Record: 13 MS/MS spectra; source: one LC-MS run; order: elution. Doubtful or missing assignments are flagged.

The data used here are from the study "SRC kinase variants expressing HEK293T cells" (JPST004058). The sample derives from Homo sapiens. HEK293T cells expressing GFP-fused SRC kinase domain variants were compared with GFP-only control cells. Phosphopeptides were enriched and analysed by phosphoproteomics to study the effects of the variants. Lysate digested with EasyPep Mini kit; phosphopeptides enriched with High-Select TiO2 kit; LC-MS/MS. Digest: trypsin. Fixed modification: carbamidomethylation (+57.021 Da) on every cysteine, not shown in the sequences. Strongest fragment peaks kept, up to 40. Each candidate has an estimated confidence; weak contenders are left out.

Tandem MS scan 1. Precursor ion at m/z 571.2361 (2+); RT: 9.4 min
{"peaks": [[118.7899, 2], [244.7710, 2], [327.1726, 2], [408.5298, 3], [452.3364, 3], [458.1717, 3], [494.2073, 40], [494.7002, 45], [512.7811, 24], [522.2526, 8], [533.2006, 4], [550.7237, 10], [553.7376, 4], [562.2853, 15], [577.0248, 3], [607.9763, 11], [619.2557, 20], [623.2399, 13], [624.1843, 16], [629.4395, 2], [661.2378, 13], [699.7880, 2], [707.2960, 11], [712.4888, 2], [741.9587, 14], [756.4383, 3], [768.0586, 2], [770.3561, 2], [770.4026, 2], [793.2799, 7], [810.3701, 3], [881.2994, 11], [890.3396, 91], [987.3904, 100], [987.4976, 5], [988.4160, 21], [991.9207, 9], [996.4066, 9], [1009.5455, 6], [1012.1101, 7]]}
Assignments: y9++ (494.2073), parent-H3PO4++ (522.2526), b6-H2O+ (661.2378), b8+ (793.2799), y8+ (890.3396), y9+ (987.3904)
Candidates: {"GPPPSY[+79.9663]GGSSR": "90%"}
Formula: C45H69N14O19P
Intensity explained: 47%
Stretches of unproven order: G1-P2, P4-G8, S9-R11

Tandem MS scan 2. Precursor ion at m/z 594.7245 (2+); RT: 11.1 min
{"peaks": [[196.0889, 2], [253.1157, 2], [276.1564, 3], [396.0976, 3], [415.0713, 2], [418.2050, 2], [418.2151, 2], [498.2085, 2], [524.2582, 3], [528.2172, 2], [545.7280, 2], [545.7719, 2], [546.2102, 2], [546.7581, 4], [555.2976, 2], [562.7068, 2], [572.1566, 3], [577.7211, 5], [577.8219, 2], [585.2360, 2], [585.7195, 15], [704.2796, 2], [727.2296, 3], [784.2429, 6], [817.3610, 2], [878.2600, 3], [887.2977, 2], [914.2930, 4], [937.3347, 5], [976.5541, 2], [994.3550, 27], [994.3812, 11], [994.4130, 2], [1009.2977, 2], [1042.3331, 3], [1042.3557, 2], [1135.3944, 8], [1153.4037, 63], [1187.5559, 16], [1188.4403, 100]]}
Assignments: y2+ (276.1564), parent-H3PO4++ (545.7280), parent-H2O++ (585.7195), b6+ (727.2296), b7+ (784.2429), y7+ (937.3347), y8+ (994.3550), b9+ (1042.3331), parent+ (1188.4403)
Candidates: {"GHGTY[+79.9663]MGEEK": "90%", "GHGT[+79.9663]YMGEEK": "10%"}
Formula: C46H70N13O20PS
Intensity explained: 50%
Protein: Exosome complex component RRP4 (EXOSC2, Q13868)
Residues: 42-51
Stretches of unproven order: G1-H2, T4-M6

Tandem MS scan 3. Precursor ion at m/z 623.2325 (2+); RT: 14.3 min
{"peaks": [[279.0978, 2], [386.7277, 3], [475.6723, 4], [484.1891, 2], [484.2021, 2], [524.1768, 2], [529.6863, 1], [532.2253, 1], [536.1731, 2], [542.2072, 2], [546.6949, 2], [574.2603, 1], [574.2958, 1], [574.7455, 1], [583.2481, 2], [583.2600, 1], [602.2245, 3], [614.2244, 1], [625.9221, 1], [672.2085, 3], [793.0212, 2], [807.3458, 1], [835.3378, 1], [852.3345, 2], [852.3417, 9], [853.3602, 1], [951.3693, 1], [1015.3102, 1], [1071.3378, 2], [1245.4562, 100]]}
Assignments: b2+ (279.0978), y6-NH3++ (475.6723), y6++ (484.1891), b7++ (536.1731), y3+ (574.2603), parent-H2O++ (614.2244), b5+ (672.2085), y5+ (852.3417), b7+ (1071.3378), parent+ (1245.4562)
Candidates: {"YDDYDRY[+79.9663]R": "80%", "YDDY[+79.9663]DRYR": "15%"}
Protein: Serine/arginine-rich splicing factor 10 (SRSF10, O75494)
Residues: 110-117

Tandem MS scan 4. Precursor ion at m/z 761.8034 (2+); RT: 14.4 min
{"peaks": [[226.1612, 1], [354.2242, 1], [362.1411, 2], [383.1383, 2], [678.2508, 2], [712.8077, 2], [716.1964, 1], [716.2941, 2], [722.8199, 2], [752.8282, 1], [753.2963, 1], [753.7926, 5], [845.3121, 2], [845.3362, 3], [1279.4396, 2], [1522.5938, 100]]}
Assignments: b5+ (678.2508), parent-H3PO4++ (712.8077), parent-NH3++ (753.2963), y6+ (845.3362), b9+ (1279.4396), parent+ (1522.5938)
Candidates: {"KCEMETEY[+79.9663]QPK": "55%", "KCEMET[+79.9663]EYQPK": "5%"}

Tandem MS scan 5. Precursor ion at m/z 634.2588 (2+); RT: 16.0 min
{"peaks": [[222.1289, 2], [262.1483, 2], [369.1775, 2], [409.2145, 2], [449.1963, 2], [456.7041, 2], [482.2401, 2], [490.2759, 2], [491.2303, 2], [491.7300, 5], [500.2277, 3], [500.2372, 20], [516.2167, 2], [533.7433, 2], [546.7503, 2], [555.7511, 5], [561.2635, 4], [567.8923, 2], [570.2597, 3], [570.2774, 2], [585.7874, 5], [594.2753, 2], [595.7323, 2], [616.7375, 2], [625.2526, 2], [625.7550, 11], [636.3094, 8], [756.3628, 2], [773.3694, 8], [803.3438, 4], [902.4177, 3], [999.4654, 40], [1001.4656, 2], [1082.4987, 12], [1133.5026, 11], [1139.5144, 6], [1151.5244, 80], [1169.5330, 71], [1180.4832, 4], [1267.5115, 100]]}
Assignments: y2+ (262.1483), y8-H2O++ (491.2303), y8-NH3++ (491.7300), y8++ (500.2372), parent-H2O++ (625.2526), parent-NH3++ (625.7550), y5+ (636.3094), y6+ (773.3694), y7+ (902.4177), y8+ (999.4654), y9-H3PO4+ (1082.4987), y9+ (1180.4832), parent+ (1267.5115)
Candidates: {"ST[+79.9663]PEHTWSSR": "85%", "S[+79.9663]TPEHTWSSR": "15%"}
Formula: C50H75N16O21P
Intensity explained: 49%
Protein: Chromodomain-helicase-DNA-binding protein 1 (CHD1, O14646)
Residues: 1699-1708
Stretches of unproven order: T6-S8, S9-R10

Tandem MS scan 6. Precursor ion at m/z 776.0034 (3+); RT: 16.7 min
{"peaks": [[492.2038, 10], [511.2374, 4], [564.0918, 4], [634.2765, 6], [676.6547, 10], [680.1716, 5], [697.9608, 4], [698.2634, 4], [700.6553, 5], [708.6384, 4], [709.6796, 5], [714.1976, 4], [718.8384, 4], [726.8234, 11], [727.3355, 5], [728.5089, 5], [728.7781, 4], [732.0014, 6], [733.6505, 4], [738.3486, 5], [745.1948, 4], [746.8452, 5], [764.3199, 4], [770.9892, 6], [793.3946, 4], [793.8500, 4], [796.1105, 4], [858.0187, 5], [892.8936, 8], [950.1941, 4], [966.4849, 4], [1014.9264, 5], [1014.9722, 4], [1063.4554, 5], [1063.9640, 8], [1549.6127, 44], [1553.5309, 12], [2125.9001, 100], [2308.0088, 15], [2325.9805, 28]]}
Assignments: y13-NH3++ (726.8234), y15-H3PO4++ (793.3946), y16++ (892.8936), y18++ (1014.9264), y19++ (1063.4554), y19++ isotope (1063.9640), y19+ (2125.9001), parent+ (2325.9805)
Candidates: {"EAPEDTVDAGEEGS[+79.9663]RREEAAK": "45%", "EAPEDT[+79.9663]VDAGEEGSRREEAAK": "10%"}

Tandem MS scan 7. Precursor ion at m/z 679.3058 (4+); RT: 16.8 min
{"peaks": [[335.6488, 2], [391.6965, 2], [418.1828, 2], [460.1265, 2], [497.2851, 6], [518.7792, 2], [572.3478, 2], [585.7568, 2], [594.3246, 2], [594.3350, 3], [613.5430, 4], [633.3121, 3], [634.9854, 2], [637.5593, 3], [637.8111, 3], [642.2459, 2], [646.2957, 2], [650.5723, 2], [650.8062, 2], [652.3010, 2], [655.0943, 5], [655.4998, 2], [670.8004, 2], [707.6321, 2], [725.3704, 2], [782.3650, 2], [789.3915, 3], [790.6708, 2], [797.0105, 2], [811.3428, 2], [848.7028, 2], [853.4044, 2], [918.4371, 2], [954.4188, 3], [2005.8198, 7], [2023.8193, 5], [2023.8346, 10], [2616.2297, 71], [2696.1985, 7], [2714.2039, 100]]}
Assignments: b7-H3PO4++ (391.6965), y5+ (497.2851), y6+ (594.3350), y23++++ (637.5593), y23++++ isotope (637.8111), b18+++ (707.6321), b7-H3PO4+ (782.3650), y16++ (853.4044), b17-H2O+ (2005.8198), b17+ (2023.8193), parent+ (2714.2039)
Candidates: {"S[+79.9663]PSRDKEEEEEERPGTSPPPAPGR": "45%", "SPS[+79.9663]RDKEEEEEERPGTSPPPAPGR": "10%"}

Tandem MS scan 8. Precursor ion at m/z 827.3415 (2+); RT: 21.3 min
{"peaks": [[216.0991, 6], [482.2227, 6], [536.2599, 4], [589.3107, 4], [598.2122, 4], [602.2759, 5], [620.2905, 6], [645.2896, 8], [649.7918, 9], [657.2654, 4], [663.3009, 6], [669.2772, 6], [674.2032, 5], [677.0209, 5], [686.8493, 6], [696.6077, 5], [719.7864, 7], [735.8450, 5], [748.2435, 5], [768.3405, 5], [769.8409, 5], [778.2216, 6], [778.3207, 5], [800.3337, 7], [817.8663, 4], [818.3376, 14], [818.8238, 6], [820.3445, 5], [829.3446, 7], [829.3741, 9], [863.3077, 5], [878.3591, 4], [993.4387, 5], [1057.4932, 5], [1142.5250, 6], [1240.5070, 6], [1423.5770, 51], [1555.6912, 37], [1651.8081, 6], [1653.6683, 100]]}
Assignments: y13-H3PO4++ (663.3009), parent-H2O++ (818.3376), parent-NH3++ (818.8238), b8+ (863.3077), y13+ (1423.5770), parent+ (1653.6683)
Candidates: {"TESPPS[+79.9663]PSSDVEDAR": "30%", "TES[+79.9663]PPSPSSDVEDAR": "20%", "TESPPSPSS[+79.9663]DVEDAR": "5%"}

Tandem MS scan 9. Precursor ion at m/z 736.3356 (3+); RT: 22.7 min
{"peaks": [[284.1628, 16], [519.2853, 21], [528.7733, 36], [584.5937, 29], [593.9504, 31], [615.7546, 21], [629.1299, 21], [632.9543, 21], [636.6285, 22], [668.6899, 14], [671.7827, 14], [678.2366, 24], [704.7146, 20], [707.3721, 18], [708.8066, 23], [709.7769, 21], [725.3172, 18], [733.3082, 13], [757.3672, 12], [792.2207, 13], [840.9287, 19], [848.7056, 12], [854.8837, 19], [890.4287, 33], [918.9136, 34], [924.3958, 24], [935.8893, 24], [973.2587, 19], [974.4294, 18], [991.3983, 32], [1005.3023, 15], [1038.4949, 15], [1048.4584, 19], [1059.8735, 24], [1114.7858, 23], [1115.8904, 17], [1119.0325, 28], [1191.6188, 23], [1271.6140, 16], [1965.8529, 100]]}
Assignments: y5+ (519.2853), b10++ (671.7827), y7+ (707.3721), y16++ (918.9136), y17-H2O++ (974.4294), y17+ (1965.8529)
Candidates: {"LQEESLRQDY[+79.9663]ASTSASVSR": "85%"}
Formula: C87H144N27O38P
Intensity explained: 22%
Protein: SLAIN motif-containing protein 1 (SLAIN1, Q8ND83)
Residues: 280-298
Stretches of unproven order: L1-Q2, E4-Y10, A11-S12, T13-S14, A15-R19

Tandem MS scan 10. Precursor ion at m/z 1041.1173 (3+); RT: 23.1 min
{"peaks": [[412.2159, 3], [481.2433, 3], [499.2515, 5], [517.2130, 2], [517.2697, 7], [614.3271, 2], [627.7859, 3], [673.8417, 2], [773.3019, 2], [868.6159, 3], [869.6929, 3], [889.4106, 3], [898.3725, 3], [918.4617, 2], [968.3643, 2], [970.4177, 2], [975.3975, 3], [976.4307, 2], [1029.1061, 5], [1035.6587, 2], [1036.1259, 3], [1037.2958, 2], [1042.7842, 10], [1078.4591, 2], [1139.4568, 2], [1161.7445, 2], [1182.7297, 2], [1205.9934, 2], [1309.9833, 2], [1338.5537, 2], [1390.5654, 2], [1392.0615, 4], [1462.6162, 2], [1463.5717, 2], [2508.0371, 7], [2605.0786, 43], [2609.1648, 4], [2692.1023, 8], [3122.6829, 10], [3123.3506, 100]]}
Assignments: b5-H2O+ (412.2159), b6-H2O+ (499.2515), b6+ (517.2697), y20++ (1205.9934), y21+ (2508.0371), y22+ (2605.0786), y23+ (2692.1023)
Candidates: {"SLAASSPPPCSQPSQCPEEKPQESS[+79.9663]PMK": "45%", "SLAASSPPPCSQPSQCPEEKPQES[+79.9663]SPMK": "10%"}

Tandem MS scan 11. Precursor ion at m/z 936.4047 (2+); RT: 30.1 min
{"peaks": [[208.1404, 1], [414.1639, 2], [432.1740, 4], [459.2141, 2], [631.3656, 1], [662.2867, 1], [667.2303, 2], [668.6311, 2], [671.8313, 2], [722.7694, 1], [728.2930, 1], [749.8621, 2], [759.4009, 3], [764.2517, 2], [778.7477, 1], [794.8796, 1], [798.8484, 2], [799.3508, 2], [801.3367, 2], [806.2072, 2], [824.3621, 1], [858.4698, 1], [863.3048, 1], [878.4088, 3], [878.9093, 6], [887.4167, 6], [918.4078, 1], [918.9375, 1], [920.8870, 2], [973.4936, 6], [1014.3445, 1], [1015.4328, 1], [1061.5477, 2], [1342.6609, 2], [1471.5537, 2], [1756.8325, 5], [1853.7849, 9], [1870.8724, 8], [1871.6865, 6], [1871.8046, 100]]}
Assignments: b5-H3PO4+ (432.1740), y13++ (671.8313), y15-H3PO4++ (749.8621), y7+ (759.4009), y15++ (798.8484), y15++ isotope (799.3508), b9-H3PO4+ (801.3367), y8+ (858.4698), parent-H3PO4++ (887.4167), y9+ (973.4936), b10+ (1014.3445), b11-H3PO4+ (1015.4328), y13+ (1342.6609), parent+ (1871.8046)
Candidates: {"TSSSS[+79.9663]PANSDVEIDGIGR": "75%", "TSSS[+79.9663]SPANSDVEIDGIGR": "15%"}
Protein: Zinc finger C3H1 domain-containing protein (ZFC3H1, O60293)
Residues: 801-818

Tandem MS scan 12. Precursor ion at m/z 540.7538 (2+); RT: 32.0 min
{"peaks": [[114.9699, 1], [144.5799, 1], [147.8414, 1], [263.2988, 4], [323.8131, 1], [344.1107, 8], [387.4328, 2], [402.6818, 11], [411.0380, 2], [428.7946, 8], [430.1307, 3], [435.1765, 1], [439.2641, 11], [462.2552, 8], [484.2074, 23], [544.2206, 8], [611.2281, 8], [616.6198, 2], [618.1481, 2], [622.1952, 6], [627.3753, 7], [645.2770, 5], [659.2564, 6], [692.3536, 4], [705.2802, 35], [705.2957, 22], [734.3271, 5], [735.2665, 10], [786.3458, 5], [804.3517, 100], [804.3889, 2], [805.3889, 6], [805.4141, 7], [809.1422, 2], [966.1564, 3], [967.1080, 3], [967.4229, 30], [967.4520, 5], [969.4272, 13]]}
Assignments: y6++ (402.6818), y4+ (462.2552), y7++ (484.2074), y5+ (705.2802), y6-H2O+ (786.3458), y6+ (804.3517), y7+ (967.4229)
Candidates: {"LYVY[+79.9663]DLSK": "95%"}
Formula: C48H74N9O17P
Intensity explained: 56%
Protein: Desumoylating isopeptidase 1 (DESI1, Q6ICB0)
Residues: 11-18
Stretches of unproven order: D5-K8

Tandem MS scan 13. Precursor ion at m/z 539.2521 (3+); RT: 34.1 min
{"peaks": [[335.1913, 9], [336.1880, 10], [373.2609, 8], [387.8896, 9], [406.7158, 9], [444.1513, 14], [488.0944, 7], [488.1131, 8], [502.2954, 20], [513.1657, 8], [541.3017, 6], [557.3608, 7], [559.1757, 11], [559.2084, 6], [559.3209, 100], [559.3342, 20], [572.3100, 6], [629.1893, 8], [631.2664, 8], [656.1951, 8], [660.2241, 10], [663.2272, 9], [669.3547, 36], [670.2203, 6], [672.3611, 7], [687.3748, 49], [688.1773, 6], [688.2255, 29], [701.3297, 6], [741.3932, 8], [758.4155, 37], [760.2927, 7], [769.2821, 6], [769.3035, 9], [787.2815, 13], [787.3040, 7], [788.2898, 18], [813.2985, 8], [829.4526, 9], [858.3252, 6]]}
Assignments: y6-H2O++ (335.1913), y3+ (373.2609), y8-NH3++ (406.7158), b3+ (444.1513), y4+ (502.2954), y5-H2O+ (541.3017), b4+ (559.1757), y5+ (559.3209), a5+ (660.2241), y6-H2O+ (669.3547), b5-H2O+ (670.2203), y6+ (687.3748), b5+ (688.2255), y7-NH3+ (741.3932), y7+ (758.4155), b6-H2O+ (769.2821), b6+ (787.2815), y8+ (829.4526), b7+ (858.3252)
Candidates: {"SLY[+79.9663]DEVAAQGEVVR": "98%"}
Formula: C66H107N18O27P
Intensity explained: 68%
Protein: Bifunctional glutamate/proline--tRNA ligase (EPRS1, P07814)
Residues: 825-838
Stretches of unproven order: S1-Y3, V12-R14